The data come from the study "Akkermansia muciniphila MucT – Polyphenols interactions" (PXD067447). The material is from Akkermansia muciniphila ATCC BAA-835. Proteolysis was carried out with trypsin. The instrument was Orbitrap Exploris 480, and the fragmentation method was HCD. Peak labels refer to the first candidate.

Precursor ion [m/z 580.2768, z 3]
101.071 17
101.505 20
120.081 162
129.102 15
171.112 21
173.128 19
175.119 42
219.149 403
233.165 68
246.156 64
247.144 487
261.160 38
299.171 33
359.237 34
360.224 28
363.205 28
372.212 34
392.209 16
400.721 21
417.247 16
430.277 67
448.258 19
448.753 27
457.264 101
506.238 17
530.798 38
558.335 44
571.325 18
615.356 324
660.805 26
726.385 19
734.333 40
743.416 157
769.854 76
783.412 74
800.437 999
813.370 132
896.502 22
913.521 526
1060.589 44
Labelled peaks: 175.119 = y1 +R | 506.238 = y4 +EVC | 660.805 = y11(2+) | 734.333 = y12(2+) +F | 769.854 = y13(2+) +A | 813.370 = y14(2+) +S | 173.128 = a2 | 120.081 = imm(F)
Leading candidate: ISAFNSRENVDEVCR
Conf.: fairly high, 90%
Molecular formula: C71H115N23O26S; Intensity explained: 12%; Bonds covered: 6 of 14; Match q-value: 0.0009; Observed mass: 1737.809 Da
Probable co-eluting peptide: VFIGQGQAIAR (2+), giving 246.156 = y2 | 247.144 = b2 | 359.237 = y3 | 417.247 = b4 | 430.277 = y4 | 558.335 = y5 | 615.356 = y6 | 743.416 = y7 | 800.437 = y8 | 913.521 = y9 | 1060.589 = y10